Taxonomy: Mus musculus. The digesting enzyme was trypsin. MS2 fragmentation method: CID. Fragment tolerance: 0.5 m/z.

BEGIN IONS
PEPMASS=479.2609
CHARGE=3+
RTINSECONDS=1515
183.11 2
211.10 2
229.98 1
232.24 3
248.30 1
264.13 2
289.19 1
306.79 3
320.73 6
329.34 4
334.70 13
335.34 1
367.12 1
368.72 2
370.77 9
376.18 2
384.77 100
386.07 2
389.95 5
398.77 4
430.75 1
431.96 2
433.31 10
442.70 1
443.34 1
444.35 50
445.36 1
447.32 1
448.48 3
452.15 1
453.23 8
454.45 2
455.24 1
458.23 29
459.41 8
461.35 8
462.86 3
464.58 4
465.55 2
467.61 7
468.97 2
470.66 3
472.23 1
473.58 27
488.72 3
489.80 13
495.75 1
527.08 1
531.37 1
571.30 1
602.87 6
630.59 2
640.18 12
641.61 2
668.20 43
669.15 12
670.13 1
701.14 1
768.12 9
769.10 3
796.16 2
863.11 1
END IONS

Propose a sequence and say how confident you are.
[TMT6plex]-HC[Carbamidomethyl]LQPLPEGR [0.99]

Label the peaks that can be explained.
458.23 y4; 668.20 y6; 334.70 y6++; 796.16 y7; 398.77 y7++; 640.18 b3; 320.73 b3++; 768.12 b4; 384.77 b4++; 433.31 b5++; 489.80 b6++; 602.87 b8++; 459.41 y4 13C; 669.15 y6 13C; 769.10 b4 13C

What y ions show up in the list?
y4, y6 and y7.

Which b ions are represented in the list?
b3, b4, b5, b6 and b8.